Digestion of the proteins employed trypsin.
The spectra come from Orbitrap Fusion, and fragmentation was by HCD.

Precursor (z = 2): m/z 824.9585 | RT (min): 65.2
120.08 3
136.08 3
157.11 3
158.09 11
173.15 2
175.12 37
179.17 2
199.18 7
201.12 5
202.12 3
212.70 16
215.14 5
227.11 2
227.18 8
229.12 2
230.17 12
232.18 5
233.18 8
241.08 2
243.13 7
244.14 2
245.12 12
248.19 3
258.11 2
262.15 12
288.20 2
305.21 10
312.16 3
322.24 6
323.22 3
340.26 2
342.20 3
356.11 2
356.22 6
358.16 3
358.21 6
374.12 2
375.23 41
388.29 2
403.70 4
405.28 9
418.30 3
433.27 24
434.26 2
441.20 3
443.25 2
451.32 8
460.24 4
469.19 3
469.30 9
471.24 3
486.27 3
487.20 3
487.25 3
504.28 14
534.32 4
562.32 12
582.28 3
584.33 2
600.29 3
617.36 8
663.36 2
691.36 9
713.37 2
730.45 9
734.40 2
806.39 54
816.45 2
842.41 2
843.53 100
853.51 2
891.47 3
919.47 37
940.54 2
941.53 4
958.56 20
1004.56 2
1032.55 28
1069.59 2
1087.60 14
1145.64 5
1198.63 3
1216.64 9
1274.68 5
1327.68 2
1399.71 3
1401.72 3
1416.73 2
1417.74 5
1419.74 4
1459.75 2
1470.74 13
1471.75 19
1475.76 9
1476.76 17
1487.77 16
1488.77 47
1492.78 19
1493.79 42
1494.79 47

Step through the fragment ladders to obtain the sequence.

The precursor appears at m/z 824.9585 with charge 2+; its neutral mass is 1647.902 Da.

y-ion series, C-terminus onward, starting at 19.018 (water plus a proton):
y1 175.12: +156.10 = R
y2 262.15: +87.03 = S
y3 375.23: +113.08 = L/I
y4 504.28: +129.05 = E
y5 617.36: +113.08 = L/I
y6 730.45: +113.09 = L/I
y7 843.53: +113.08 = L/I
y8 958.56: +115.03 = D
y9 1087.60: +129.04 = E
y10 1216.64: +129.04 = E
Mass difference, last y ion to MH+: 432.27 = Q with the terminal +304.21

b series from the N-terminal end, starting value H+ (1.007):
b1 433.27: +432.26 = Q with the terminal +304.21
b2 562.32: +129.05 = E
b3 691.36: +129.04 = E
b4 806.39: +115.03 = D
b5 919.47: +113.08 = L/I
b6 1032.55: +113.08 = L/I
b7 1145.64: +113.09 = L/I
b8 1274.68: +129.04 = E
Remainder from the last b ion to MH+ minus water: 356.22 = an unassigned stretch

The peptide comes out as (tmtpro)-QEEDLLIEISR, calculated mass 1647.900 Da. Note that the steps do not separate L from I.

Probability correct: 99%
Assigned peaks:
y(1)-H2O 157.11
y(1)-NH3 158.09
y(1) 175.12
internal LL-CO 199.18
internal IS 201.12
internal IE-CO 215.14
internal LL 227.18
internal DL 229.12
internal IE 243.13
y(2)-H2O 244.14
y(2)-NH3 245.12
y(2) 262.15
tag ion 305.21
internal LLI 340.26
internal DLL 342.20
internal EED-H2O 356.11
internal LIE 356.22
internal EDL 358.16
y(3)-NH3 358.21
internal EED 374.12
y(3) 375.23
a(1) 405.28
b(1) 433.27
internal IEIS 443.25
internal LLIE 469.30
internal EDLL 471.24
y(4)-H2O 486.27
internal EEDL 487.20
y(4)-NH3 487.25
y(4) 504.28
a(2) 534.32
b(2) 562.32
y(5) 617.36
a(3) 663.36
b(3) 691.36
y(6) 730.45
b(4) 806.39
prec-NH3 2+ 816.45
y(7) 843.53
a(5) 891.47
b(5) 919.47
y(8)-H2O 940.54
y(8)-NH3 941.53
y(8) 958.56
a(6) 1004.56
b(6) 1032.55
y(9)-H2O 1069.59
y(9) 1087.60
b(7) 1145.64
y(10)-H2O 1198.63
y(10) 1216.64
b(8) 1274.68